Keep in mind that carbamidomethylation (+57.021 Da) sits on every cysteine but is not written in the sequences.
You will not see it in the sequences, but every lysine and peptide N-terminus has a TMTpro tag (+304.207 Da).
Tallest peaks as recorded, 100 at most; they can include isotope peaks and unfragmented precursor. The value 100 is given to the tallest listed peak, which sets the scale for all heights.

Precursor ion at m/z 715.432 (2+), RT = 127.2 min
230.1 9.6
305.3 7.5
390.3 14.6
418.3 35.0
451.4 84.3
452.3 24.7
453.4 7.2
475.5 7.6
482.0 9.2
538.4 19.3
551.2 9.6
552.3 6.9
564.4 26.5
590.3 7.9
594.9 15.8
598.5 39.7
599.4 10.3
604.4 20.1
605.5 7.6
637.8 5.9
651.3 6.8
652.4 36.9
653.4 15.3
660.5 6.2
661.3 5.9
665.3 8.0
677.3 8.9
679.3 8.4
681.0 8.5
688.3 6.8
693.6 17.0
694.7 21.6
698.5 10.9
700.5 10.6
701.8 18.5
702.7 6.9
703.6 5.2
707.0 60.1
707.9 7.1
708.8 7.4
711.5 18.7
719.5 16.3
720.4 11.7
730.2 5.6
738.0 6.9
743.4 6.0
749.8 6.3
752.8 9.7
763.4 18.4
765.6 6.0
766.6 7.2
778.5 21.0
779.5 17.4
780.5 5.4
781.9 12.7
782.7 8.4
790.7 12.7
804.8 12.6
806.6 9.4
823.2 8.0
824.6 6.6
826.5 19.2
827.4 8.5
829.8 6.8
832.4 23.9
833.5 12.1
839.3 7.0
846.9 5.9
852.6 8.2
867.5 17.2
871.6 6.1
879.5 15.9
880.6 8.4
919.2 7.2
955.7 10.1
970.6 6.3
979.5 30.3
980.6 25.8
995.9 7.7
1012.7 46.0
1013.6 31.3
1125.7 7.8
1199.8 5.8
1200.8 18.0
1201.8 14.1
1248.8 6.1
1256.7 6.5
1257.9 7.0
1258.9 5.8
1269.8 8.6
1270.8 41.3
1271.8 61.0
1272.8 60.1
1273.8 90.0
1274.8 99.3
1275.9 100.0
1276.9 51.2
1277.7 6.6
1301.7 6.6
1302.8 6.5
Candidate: LGEDIFK
Reliability: 99%
Molecular formula: C54[13C]14H110N10[15N]4O18
Matched intensity: 27%
Bonds covered: 6 of 6
From protein: Coiled-coil domain-containing protein 138 (CCDC138, Q96M89)
Location: 452-458
Measured neutral mass: 1428.849 Da
Stretches of unproven order: none
Explained peaks:
a1: 390.3
b1: 418.3
y1: 451.4
y1 iso1: 452.3
b2: 475.5
y2: 598.5
y2 iso1: 599.4
b3: 604.4
b3 iso1: 605.5
y3-H2O: 693.6
y3: 711.5
b4: 719.5
y4: 826.5
y4 iso1: 827.4
b5: 832.4
b5 iso1: 833.5
y5: 955.7
b6: 979.5
y6: 1012.7
y6 iso1: 1013.6

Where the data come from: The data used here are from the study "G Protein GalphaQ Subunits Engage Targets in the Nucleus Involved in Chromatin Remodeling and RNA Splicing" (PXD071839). The biological material was derived from Homo sapiens. Recorded for this sample: strain: HEK293A; material: cells; extract: streptavidin pulldown of biotinylated proteins; multiplexed conditions: Galphaq(Q209L)-TurboID, Galphaq(wild type)-TurboID, TurboID-CaaX control. Digestion: trypsin. Mass spectrometer Orbitrap Fusion, fragmentation CID. The fragment scans are low resolution (about ±0.5 m/z).